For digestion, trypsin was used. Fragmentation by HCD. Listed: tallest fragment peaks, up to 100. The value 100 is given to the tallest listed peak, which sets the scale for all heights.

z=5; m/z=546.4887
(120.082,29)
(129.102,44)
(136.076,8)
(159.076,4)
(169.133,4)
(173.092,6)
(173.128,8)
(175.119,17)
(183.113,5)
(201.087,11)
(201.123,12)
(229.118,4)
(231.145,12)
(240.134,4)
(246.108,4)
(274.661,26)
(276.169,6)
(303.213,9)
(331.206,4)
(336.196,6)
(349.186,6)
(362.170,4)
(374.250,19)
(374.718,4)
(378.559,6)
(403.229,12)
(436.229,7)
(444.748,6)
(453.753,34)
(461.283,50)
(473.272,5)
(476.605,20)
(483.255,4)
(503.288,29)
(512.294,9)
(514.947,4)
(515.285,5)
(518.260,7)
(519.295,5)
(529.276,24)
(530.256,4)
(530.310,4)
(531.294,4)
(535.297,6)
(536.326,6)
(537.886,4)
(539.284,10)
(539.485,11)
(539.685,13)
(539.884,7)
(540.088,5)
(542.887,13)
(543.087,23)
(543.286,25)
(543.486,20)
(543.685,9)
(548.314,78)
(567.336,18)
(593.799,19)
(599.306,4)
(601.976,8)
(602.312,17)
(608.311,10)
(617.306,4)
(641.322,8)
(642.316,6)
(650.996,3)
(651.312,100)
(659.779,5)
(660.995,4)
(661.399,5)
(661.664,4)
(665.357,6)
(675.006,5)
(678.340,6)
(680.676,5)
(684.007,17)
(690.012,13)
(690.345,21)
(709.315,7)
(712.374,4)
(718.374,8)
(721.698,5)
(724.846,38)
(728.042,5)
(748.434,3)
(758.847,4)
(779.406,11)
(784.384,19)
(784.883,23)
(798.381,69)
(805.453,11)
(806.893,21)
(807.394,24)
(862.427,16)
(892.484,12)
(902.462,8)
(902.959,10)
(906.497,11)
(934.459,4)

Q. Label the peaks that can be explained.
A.
F immonium 120.082
TG internal 159.076
VT-CO internal 173.128
y1 175.119
VT-H2O internal 183.113
VT internal 201.123
LD internal 229.118
y4²⁺ 231.145
GST internal 246.108
y5²⁺ 274.661
FK internal 276.169
y2 303.213
y6²⁺ 331.206
y3 374.250
y7²⁺ 374.718
y11³⁺ 378.559
y8²⁺ 403.229
y9-H2O²⁺ 444.748
y9²⁺ 453.753
y4 461.283
y13³⁺ 476.605
y10²⁺ 503.288
y14³⁺ 514.947
y14³⁺ 13C 515.285
y5-H2O 530.310
p-H2O⁵⁺ 542.887
p-NH3⁵⁺ 543.087
p-NH3⁵⁺ 13C 543.286
p-NH3⁵⁺ 13C2 543.486
p-NH3⁵⁺ 13C3 543.685
y5 548.314
y11²⁺ 567.336
b11²⁺ 593.799
b16³⁺ 608.311
b6 617.306
b12²⁺ 651.312
b18³⁺ 660.995
y6 661.399
b19³⁺ 690.012
b19³⁺ 13C 690.345
b13²⁺ 724.846
y7 748.434
b14²⁺ 798.381
y8 805.453
b15²⁺ 862.427
b16-H2O²⁺ 902.959
y9 906.497

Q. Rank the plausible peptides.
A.
- SRQGSTQGRLDDFFKVTGSLSSAKR | 99%

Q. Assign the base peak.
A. The ion b12²⁺ accounts for m/z 651.312: the first 12 residues (SRQGSTQGRLDD), charge 2+.

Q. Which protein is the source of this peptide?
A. Flap endonuclease 1 (FEN1, P39748), residues 331 to 355.